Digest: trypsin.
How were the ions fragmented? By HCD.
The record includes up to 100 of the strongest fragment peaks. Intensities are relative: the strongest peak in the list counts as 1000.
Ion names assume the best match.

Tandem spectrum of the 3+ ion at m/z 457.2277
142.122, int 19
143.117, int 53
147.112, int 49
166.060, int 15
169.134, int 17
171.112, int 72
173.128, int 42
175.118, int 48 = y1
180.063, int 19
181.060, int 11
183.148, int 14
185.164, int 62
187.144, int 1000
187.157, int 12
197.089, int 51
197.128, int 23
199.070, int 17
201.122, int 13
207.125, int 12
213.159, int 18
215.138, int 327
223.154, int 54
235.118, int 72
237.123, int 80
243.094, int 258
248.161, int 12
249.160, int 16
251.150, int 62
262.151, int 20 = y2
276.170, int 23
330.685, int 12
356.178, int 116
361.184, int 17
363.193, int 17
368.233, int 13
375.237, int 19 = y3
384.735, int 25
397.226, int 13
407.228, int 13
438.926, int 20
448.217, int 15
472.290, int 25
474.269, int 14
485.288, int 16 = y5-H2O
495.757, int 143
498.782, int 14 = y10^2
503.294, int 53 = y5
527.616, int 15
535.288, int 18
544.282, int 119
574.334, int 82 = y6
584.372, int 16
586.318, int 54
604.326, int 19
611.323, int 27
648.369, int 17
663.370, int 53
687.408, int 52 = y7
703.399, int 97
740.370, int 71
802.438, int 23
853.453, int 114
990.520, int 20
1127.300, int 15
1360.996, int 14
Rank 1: EDEATHLAGALSR
Est. probability: 0.90
Theoretical neutral mass: 1368.6634 Da | Error: -1.5 ppm | Backbone bonds with an ion: 7 of 12 | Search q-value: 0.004 | From protein: Microtubule-binding protein (B9G79_12885, A0A1Z3NAC3) | Residues: 270-282 | Taxon: Bdellovibrio bacteriovorus | Observed mass: 1368.661 Da | Stretches of unproven order: E1-E3, A4-H6, G9-A10